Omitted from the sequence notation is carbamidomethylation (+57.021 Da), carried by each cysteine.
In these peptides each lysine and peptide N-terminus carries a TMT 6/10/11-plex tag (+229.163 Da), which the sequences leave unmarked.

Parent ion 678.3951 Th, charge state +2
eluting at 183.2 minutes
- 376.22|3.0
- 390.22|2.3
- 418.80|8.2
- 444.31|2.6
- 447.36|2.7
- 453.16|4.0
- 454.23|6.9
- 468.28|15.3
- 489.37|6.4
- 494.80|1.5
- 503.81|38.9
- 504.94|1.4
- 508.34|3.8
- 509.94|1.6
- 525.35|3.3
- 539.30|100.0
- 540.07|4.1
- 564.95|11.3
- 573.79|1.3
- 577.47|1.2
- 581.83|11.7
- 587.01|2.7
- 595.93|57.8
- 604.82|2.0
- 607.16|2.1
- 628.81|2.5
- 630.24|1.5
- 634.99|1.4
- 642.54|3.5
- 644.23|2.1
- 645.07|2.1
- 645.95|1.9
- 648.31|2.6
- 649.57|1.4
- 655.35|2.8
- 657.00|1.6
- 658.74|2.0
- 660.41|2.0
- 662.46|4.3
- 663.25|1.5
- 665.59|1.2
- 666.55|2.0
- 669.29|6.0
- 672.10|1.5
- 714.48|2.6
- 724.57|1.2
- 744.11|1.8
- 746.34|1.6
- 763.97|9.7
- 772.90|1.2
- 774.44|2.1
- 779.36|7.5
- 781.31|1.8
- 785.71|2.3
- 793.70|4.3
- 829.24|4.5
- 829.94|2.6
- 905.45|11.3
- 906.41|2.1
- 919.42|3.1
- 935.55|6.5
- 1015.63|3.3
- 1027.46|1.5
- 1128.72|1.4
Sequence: VLAEHGVAALF
Probability: 99%
Monoisotopic mass: 1354.7812 Da
Mass error: -4.1 ppm
Share of listed intensity explained: 58%
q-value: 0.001
Organism: Rattus norvegicus
Fragment matches:
- 376.22|3.0 [?]
- 390.22|2.3 [?]
- 418.80|8.2 [b6^2+]
- 444.31|2.6 [?]
- 447.36|2.7 [?]
- 453.16|4.0 [?]
- 454.23|6.9 [?]
- 468.28|15.3 [b7^2+]
- 489.37|6.4 [?]
- 494.80|1.5 [?]
- 503.81|38.9 [b8^2+]
- 504.94|1.4 [?]
- 508.34|3.8 [?]
- 509.94|1.6 [?]
- 525.35|3.3 [?]
- 539.30|100.0 [b9^2+]
- 540.07|4.1 [?]
- 564.95|11.3 [?]
- 573.79|1.3 [?]
- 577.47|1.2 [?]
- 581.83|11.7 [?]
- 587.01|2.7 [?]
- 595.93|57.8 [b10^2+]
- 604.82|2.0 [?]
- 607.16|2.1 [?]
- 628.81|2.5 [?]
- 630.24|1.5 [?]
- 634.99|1.4 [?]
- 642.54|3.5 [b4]
- 644.23|2.1 [?]
- 645.07|2.1 [?]
- 645.95|1.9 [?]
- 648.31|2.6 [?]
- 649.57|1.4 [?]
- 655.35|2.8 [?]
- 657.00|1.6 [?]
- 658.74|2.0 [?]
- 660.41|2.0 [?]
- 662.46|4.3 [?]
- 663.25|1.5 [?]
- 665.59|1.2 [?]
- 666.55|2.0 [?]
- 669.29|6.0 [?]
- 672.10|1.5 [?]
- 714.48|2.6 [y7]
- 724.57|1.2 [?]
- 744.11|1.8 [?]
- 746.34|1.6 [?]
- 763.97|9.7 [?]
- 772.90|1.2 [?]
- 774.44|2.1 [?]
- 779.36|7.5 [b5]
- 781.31|1.8 [?]
- 785.71|2.3 [?]
- 793.70|4.3 [?]
- 829.24|4.5 [?]
- 829.94|2.6 [?]
- 905.45|11.3 [?]
- 906.41|2.1 [?]
- 919.42|3.1 [?]
- 935.55|6.5 [b7]
- 1015.63|3.3 [?]
- 1027.46|1.5 [?]
- 1128.72|1.4 [?]

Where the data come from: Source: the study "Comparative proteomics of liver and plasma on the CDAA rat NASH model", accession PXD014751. Organism(s): Rattus norvegicus. Experimental condition: strain: Han Wistar (RjHan:WI); time: 12 weeks on diet; diet: CDAA and CSAA animals mixed in one TMT plex. The protease used was trypsin. Instrument used: Orbitrap Fusion Lumos. Fragmentation used: CID. Fragment masses are of low resolution, good to about 0.5 m/z.